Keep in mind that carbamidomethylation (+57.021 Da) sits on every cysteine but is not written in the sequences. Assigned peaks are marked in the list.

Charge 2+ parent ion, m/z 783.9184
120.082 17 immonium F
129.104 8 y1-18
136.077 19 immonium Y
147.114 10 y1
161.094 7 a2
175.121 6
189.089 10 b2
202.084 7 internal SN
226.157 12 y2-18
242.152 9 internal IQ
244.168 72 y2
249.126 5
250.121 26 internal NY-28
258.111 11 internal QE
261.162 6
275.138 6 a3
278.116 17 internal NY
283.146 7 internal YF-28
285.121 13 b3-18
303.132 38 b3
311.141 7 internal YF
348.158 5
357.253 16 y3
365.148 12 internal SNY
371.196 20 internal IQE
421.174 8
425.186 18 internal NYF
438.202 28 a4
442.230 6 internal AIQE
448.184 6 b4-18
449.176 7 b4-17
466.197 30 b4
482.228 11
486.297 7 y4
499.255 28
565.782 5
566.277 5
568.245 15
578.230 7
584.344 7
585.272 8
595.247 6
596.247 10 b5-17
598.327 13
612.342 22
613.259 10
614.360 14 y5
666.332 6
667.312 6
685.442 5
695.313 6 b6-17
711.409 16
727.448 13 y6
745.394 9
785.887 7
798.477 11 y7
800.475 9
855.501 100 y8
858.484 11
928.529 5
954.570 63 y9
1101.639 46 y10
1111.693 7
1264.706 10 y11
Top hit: TSNYFVGAIQEIPK
Probability: 0.99
Also possible: n/a
Modifications: none
Theoretical neutral mass: 1565.8090 Da
Error: +8.5 ppm
Bond coverage: 12 of 13
Protein: Beta-1,4-galactosyltransferase 4 (B4GALT4, O60513)
Protein's organism: Homo sapiens
Residues the ladder does not order: T1-S2

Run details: This one is from Homo sapiens. Frag. method: HCD.